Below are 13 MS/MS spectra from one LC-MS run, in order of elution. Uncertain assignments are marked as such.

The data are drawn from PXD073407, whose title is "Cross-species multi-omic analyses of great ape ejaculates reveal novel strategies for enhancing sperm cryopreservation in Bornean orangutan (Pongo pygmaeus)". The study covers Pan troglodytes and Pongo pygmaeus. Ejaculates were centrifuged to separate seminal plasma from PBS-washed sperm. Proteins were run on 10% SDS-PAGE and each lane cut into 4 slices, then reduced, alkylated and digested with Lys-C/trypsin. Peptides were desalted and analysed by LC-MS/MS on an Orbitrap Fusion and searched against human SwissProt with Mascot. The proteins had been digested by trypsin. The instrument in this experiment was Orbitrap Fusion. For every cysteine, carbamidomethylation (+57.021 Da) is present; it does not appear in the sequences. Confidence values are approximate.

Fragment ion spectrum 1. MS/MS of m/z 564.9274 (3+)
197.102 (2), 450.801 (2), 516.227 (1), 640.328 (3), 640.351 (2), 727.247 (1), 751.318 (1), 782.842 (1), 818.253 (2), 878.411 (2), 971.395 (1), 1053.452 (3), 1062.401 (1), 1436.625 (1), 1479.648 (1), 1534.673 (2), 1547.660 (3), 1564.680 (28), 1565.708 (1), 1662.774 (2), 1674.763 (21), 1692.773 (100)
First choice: none found

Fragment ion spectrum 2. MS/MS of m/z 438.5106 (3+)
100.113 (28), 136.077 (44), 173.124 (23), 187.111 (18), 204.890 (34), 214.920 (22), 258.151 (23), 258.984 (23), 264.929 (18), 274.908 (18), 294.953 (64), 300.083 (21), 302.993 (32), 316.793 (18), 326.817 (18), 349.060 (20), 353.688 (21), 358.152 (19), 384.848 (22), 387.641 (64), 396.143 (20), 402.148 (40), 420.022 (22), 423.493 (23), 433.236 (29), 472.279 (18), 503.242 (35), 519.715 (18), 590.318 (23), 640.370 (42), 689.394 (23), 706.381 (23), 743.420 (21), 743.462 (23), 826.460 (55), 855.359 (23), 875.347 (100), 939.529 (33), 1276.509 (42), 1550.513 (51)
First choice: unassigned

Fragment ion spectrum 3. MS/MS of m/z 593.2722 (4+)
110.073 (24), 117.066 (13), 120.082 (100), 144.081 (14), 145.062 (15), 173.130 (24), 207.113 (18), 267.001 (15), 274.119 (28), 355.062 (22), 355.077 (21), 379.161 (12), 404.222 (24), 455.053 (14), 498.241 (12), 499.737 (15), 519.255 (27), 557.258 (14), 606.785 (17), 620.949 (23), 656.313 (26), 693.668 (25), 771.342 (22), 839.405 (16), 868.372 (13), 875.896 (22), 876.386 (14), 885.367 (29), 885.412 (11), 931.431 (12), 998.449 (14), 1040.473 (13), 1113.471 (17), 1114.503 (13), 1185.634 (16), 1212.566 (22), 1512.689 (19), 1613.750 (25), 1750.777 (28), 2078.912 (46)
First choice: GSFSIQHTYHVDINDHDQTR
Probability: 0.99
Theoretical neutral mass: 2369.0785 Da | Mass error: -7.9 ppm
Assigned peaks:
ion	m/z
imm. H	110.073
a2	117.066
imm. F	120.082
b2	145.062
b3-H2O	274.119
b4	379.161
y3	404.222
y8^2+	499.737
y4	519.255
y9^2+	557.258
y10^2+	606.785
y5	656.313
y17^3+	693.668
y6	771.342
y7-NH3	868.372
y14^2+	875.896
y7	885.367
y15-NH3^2+	931.431
y8	998.449
y9	1113.471
y10	1212.566
y12	1512.689
y13	1613.750
y14	1750.777

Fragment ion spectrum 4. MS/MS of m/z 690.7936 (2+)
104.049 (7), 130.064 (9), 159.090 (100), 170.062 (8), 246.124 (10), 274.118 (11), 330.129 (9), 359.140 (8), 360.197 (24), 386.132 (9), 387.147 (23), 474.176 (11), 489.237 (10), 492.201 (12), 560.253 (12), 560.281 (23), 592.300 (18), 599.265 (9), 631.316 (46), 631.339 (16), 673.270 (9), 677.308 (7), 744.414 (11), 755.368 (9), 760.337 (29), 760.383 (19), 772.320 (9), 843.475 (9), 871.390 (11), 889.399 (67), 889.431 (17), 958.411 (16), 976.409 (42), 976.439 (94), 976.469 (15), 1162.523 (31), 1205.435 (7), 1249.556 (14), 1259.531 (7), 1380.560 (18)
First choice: MSWSEEAAENAR
Probability: 0.99
Theoretical neutral mass: 1379.5776 Da | Mass error: -3.6 ppm
Assigned peaks:
ion	m/z
imm. W	159.090
internal-SW-CO	246.124
internal-SW	274.118
internal-EEA	330.129
y3	360.197
b3-H2O	387.147
b4-H2O	474.176
y4	489.237
b4	492.201
y5	560.281
y6	631.316
y8-H2O	871.390
y8	889.399
y9-H2O	958.411
y9	976.439
y10	1162.523
y11	1249.556

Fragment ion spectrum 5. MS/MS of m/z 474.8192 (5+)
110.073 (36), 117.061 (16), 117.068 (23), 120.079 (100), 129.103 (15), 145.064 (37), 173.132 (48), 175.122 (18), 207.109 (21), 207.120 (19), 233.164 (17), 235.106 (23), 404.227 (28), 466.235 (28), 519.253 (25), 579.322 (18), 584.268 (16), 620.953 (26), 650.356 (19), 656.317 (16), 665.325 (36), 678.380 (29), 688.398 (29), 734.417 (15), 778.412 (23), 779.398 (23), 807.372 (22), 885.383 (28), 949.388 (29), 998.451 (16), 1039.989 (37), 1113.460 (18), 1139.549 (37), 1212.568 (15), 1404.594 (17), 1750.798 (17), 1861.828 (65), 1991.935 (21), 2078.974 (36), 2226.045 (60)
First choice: GSFSIQHTYHVDINDHDQTR
Probability: 0.99
Theoretical neutral mass: 2369.0785 Da | Mass error: -7.9 ppm
Assigned peaks:
ion	m/z
imm. H	110.073
a2	117.068
imm. F	120.079
y1	175.122
y3	404.227
y4	519.253
y14^3+	584.268
y5	656.317
y13^2+	807.372
y7	885.383
y17^2+	1039.989
y10	1212.568
y14	1750.798
y15-NH3	1861.828
y16	1991.935
y17	2078.974
y18	2226.045

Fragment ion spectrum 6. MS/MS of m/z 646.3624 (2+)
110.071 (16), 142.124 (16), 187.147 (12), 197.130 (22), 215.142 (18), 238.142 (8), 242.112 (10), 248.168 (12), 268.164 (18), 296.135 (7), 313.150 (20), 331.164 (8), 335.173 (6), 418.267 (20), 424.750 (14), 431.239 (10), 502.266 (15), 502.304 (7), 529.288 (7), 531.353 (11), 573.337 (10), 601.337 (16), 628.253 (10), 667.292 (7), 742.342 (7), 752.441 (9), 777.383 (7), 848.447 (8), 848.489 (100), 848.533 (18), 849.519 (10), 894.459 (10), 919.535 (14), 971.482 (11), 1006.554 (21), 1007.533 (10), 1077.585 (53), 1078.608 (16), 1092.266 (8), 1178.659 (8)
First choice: LTASAPGYLAVTK
Probability: 0.99
Theoretical neutral mass: 1290.7184 Da | Mass error: -6.3 ppm
Assigned peaks:
ion	m/z
a2	187.147
b2-H2O	197.130
b2	215.142
b3-H2O	268.164
internal-SAPG	313.150
internal-TASA	331.164
y4	418.267
y8^2+	424.750
internal-PGYLA	502.266
y5	531.353
internal-PGYLAV	601.337
y8	848.489
y9	919.535
y10	1006.554
y11	1077.585
y12	1178.659

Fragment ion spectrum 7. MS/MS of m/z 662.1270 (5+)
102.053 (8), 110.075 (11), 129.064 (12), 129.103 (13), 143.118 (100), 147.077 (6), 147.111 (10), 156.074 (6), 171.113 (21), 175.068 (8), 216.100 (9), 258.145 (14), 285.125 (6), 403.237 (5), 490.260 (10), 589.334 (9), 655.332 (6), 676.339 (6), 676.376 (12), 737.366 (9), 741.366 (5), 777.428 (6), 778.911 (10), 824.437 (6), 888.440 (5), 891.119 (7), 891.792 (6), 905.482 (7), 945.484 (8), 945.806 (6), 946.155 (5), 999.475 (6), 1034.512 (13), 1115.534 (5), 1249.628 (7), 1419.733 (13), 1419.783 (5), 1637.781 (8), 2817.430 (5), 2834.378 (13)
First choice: GISSQYSNTEERLWVHGLSKEQTSVSGAQK
Probability: 0.90
Theoretical neutral mass: 3305.6276 Da | Mass error: -8.8 ppm
Assigned peaks:
ion	m/z
y1-H2O	129.103
a2	143.118
y1	147.111
b2	171.113
internal-SQ	216.100
b3	258.145
y4	403.237
y5	490.260
y6	589.334
y7	676.376
y15^2+	778.911
y9-NH3	888.440
y24^3+	891.119
y9	905.482
y25^3+	945.484
y10	1034.512
y12	1249.628
y14	1419.733
b25	2817.430
y25	2834.378

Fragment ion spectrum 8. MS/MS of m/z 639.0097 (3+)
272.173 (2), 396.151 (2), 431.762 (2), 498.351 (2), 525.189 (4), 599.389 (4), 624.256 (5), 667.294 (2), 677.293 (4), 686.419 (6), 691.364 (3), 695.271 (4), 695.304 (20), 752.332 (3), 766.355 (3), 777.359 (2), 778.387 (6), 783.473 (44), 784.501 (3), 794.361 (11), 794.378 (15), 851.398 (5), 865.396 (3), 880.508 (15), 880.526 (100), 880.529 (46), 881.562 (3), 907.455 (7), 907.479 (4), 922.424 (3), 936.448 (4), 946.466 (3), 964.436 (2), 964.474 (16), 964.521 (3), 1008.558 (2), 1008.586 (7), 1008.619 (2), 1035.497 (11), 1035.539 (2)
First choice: EEHEVAVLGAPPSTILPR
Probability: 0.99
Theoretical neutral mass: 1914.0211 Da | Mass error: -7.2 ppm
Assigned peaks:
ion	m/z
y2	272.173
b3	396.151
y8-H2O^2+	431.762
b4	525.189
y5	599.389
b5	624.256
b6-H2O	677.293
y6	686.419
b6	695.304
y7	783.473
b7	794.361
y8	880.526
b8	907.455
b9-H2O	946.466
b9	964.474
y10	1008.586
b10	1035.497

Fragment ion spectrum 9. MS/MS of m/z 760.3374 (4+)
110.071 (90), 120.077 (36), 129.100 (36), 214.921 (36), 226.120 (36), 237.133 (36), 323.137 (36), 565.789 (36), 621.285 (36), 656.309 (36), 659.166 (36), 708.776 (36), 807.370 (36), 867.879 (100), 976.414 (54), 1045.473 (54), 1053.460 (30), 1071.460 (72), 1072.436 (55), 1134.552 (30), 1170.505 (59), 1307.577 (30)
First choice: [-17.0265]-QQTESKGSFSIQYTYHVDANDHDQTR
Probability: 0.60
Assigned peaks:
ion	m/z
imm. H	110.071
b3-H2O	323.137
y5	656.309
y14^2+	867.879
b10-H2O	1045.473
y9	1071.460
y10	1170.505
y11	1307.577

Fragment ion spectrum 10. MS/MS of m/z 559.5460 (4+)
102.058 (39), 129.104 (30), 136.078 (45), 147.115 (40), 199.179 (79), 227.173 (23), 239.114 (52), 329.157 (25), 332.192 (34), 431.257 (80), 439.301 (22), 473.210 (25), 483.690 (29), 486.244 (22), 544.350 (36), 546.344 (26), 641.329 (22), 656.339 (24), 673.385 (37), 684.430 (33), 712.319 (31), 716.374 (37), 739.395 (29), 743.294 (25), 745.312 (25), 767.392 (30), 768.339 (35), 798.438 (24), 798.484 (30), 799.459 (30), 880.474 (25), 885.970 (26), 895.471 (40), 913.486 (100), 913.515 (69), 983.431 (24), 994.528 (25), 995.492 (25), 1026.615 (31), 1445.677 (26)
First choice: none found

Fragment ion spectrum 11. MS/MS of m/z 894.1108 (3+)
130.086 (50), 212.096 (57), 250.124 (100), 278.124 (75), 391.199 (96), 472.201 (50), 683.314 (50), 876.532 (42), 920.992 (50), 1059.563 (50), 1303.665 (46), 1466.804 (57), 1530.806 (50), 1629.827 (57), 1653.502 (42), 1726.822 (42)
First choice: NYLQYGTPNVLNEDVQEM[+15.9949]LKPAK
Probability: 0.60
Assigned peaks:
ion	m/z
y1-NH3	130.086
a2	250.124
b3	391.199
y16^2+	920.992
y11	1303.665
y13-CH4SO	1466.804
y13	1530.806
y14	1629.827

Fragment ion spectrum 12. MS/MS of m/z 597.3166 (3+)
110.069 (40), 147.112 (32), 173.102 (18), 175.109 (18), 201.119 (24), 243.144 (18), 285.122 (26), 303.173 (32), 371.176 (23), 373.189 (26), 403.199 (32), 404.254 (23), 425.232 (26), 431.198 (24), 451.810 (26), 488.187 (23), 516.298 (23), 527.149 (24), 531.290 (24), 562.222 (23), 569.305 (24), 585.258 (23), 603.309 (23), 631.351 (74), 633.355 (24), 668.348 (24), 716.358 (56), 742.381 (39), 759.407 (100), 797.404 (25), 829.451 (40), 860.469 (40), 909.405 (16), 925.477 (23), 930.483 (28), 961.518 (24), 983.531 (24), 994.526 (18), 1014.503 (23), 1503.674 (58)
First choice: DPAFTALLTTQTQVQR
Probability: 0.90
Theoretical neutral mass: 1788.9370 Da | Mass error: -5.0 ppm
Assigned peaks:
ion	m/z
y2	303.173
a4	403.199
b4	431.198
b6-H2O	585.258
y5	631.351
b7	716.358
y6-NH3	742.381
y6	759.407
b8	829.451
y7	860.469
b9	930.483
y8	961.518

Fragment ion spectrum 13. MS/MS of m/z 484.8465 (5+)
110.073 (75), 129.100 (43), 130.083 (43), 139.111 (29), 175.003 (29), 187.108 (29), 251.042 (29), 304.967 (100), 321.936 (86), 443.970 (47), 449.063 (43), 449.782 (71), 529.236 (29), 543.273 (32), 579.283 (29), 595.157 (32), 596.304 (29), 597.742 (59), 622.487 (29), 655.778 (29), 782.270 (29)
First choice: no reliable match